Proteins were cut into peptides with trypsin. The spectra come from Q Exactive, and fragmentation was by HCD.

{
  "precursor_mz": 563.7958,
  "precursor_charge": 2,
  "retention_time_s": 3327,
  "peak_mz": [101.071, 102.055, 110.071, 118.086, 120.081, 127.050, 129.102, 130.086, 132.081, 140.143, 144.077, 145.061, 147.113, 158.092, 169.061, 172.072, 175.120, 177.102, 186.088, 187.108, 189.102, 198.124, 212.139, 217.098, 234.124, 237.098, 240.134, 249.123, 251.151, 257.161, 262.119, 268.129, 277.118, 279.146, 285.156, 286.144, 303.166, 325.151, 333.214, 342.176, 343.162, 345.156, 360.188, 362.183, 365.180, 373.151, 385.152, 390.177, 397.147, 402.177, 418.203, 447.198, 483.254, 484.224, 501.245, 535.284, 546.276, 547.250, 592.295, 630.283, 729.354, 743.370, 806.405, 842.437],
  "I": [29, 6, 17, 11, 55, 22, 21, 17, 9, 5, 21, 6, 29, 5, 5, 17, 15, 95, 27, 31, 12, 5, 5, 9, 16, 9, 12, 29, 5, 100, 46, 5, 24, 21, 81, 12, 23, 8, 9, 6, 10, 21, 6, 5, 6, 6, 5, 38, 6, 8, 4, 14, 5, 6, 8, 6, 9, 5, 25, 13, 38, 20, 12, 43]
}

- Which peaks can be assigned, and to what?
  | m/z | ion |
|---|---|
| 147.11 | y1 +K |
| 333.21 | y3 +SV |
| 592.30 | y6 +GSD |
| 729.35 | y7 +H |
| 365.18 | y7 2+ |
| 842.44 | y8 +I |
| 172.07 | b1 +[Carbamidomethyl]-N |
| 285.16 | b2 +I |
| 129.10 | y1-H2O |
| 130.09 | y1-NH3 |
| 268.13 | b2-NH3 |
| 144.08 | a1 |
| 257.16 | a2 |
| 397.15 | internal-HGSD |
| 110.07 | immonium H |

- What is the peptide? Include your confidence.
  [Carbamidomethyl]-NIIHGSDSVK
Chance of being right: 0.85

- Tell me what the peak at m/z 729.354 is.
  Peak m/z 729.354 -> y7: the last 7 residues (HGSDSVK), charge 1+.

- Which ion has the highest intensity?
  m/z: 257.161 | Ion: a2 | Description: the first 2 residues (NI), charge 1+, minus CO

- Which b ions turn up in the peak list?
  b1 and b2.